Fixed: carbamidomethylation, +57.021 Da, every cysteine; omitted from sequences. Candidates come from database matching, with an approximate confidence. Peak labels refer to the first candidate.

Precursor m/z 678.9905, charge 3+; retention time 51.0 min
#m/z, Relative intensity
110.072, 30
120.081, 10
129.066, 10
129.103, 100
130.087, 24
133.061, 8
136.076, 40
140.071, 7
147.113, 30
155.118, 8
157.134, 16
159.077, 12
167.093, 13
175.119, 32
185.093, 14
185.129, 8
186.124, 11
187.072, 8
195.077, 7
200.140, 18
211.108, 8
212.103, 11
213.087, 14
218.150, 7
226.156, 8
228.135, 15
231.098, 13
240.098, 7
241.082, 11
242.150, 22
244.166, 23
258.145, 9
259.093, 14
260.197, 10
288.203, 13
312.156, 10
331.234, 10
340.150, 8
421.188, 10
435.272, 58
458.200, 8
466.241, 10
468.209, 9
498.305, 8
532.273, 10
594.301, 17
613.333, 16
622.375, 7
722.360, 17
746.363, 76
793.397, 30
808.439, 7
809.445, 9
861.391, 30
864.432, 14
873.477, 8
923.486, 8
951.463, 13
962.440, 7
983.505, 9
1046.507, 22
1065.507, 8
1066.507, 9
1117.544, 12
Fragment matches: 175.119 (y1+), 466.241 (y3+), 594.301 (y4+), 722.360 (y5+), 793.397 (y6+), 864.432 (y7+), 951.463 (y8+), 1065.507 (y9+), 259.093 (b2+), 241.082 (b2-H2O+), 340.150 (b3-H2O+), 468.209 (b4-H2O+), 231.098 (a2+), 228.135 (AGV internal), 136.076 (imm Y), 1066.507 (y9+ 13C)
Call: EEVQAGVDAANSAAQQYQR (99%)
PTMs: none; Formula: C83H131N27O33; Share of listed intensity explained: 25%; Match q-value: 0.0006; Residues the ladder does not order: V3-A10, Y17-Q18

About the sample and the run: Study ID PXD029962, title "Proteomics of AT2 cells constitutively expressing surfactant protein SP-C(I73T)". Sample species: Mus musculus. The sample: strain: C57BL/6J; material: isolated lung alveolar type 2 cells; genotype: Sftpc I73T knock-in with Emc3 deletion in AT2 cells (I73T/CreERT;Emc3 flox/flox). Enzyme: trypsin. Which instrument and fragmentation? Q Exactive HF and HCD.